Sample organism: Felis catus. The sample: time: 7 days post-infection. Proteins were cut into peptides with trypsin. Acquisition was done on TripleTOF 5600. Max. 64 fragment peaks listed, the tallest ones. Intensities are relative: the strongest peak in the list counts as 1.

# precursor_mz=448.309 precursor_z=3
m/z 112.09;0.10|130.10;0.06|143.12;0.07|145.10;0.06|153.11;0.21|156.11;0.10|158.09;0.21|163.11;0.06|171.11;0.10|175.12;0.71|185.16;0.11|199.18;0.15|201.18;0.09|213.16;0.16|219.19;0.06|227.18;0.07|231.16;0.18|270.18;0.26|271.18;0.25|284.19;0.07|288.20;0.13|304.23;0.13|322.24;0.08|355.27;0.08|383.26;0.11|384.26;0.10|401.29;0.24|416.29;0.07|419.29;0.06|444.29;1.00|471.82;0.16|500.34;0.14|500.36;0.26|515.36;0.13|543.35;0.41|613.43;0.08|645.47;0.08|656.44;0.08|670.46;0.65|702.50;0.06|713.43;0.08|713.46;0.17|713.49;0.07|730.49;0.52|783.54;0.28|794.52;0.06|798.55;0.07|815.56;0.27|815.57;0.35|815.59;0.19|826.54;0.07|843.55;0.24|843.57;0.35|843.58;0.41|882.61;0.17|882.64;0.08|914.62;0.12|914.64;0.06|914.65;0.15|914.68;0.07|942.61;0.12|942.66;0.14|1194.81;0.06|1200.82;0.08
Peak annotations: y1 = 175.12, y2 = 288.20, y3 = 401.29, y4 = 500.36, y6 = 670.46, y7 = 783.54, y8 = 882.61, b1^2 = 231.16, b4 = 730.49, b5 = 843.57, b6^2 = 471.82, y1-NH3 = 158.09, y2-NH3 = 271.18, y3-NH3 = 384.26, b2-NH3 = 543.35, b3-NH3 = 656.44, b4-NH3 = 713.46, b5-NH3 = 826.54, a3 = 645.47, a4 = 702.50, a5 = 815.57, int LG-CO = 143.12, int LG = 171.11, int VL-CO = 185.16, int LL-CO = 199.18, int VL = 213.16, int LL = 227.18, int VLG = 270.18, int LGL = 284.19, int VLGL = 383.26, R-NH3 immonium = 112.09
Likeliest peptide: [iTRAQ8plex]-RVLGLVLLR
Confidence: 0.99
Modified residues: an iTRAQ 8-plex tag on the N-terminus; Molecular formula: C55[13C]7H115N18[15N]O13; Intensity explained: 59%; Bonds covered: 8 of 8; Measured neutral mass: 1341.905 Da